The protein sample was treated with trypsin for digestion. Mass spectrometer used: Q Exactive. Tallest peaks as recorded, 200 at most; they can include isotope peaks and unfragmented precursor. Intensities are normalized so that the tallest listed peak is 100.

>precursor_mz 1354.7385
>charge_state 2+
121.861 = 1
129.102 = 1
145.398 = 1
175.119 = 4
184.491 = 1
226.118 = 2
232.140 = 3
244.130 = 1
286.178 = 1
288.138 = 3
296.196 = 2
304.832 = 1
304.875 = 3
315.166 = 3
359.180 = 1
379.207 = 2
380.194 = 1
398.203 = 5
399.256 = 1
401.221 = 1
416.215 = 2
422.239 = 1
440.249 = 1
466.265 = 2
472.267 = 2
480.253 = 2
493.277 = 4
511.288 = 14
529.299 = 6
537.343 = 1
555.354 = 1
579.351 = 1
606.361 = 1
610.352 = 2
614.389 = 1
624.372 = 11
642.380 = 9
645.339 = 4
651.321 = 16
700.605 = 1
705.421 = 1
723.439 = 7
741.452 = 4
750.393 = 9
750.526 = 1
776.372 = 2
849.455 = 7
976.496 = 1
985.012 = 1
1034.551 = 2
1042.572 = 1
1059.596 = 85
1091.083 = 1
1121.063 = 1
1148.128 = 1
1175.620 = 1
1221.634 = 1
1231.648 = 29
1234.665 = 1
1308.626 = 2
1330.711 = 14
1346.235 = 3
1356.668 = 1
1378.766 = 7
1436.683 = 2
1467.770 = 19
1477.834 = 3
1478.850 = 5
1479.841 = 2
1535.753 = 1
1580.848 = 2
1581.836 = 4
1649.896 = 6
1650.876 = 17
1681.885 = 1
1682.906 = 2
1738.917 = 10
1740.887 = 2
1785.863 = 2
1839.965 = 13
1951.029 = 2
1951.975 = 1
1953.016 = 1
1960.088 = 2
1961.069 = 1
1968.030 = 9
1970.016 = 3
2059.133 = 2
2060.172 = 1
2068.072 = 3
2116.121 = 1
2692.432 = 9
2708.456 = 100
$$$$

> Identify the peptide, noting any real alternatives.
GSVATLLVQTGTLHVGDPIVVGNTFGR
Assignment confidence: 99%

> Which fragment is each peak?
- 175.119: y1
- 226.118: b3-18
- 232.140: y2
- 244.130: b3
- 286.178: int ATL
- 315.166: b4
- 379.207: y3
- 398.203: b5-18
- 416.215: b5
- 480.253: y4
- 511.288: b6-18
- 529.299: b6
- 614.389: a7
- 624.372: b7-18
- 642.380: b7
- 651.321: y6
- 723.439: b8-18
- 741.452: b8
- 750.393: y7
- 849.455: y8
- 1042.572: y10-17
- 1059.596: y10
- 1231.648: y12
- 1330.711: y13
- 1346.235: parent-17^2+
- 1378.766: b14
- 1467.770: y14
- 1477.834: b15
- 1478.850: b15 isotope
- 1479.841: b15 2nd isotope
- 1580.848: y15
- 1649.896: b17
- 1681.885: y16
- 1738.917: y17
- 1839.965: y18
- 1951.029: y19-17
- 1968.030: y19
- 2708.456: parent

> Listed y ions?
y1, y2, y3, y4, y6, y7, y8, y10, y12, y13, y14, y15, y16, y17, y18 and y19.

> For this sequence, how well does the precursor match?
A theoretical m/z of 1354.7401 puts the error at -1.2 ppm.

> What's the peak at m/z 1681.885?
m/z 1681.885 represents y16, namely the last 16 residues (TLHVGDPIVVGNTFGR), charge 1+.

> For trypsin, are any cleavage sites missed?
Count: 0.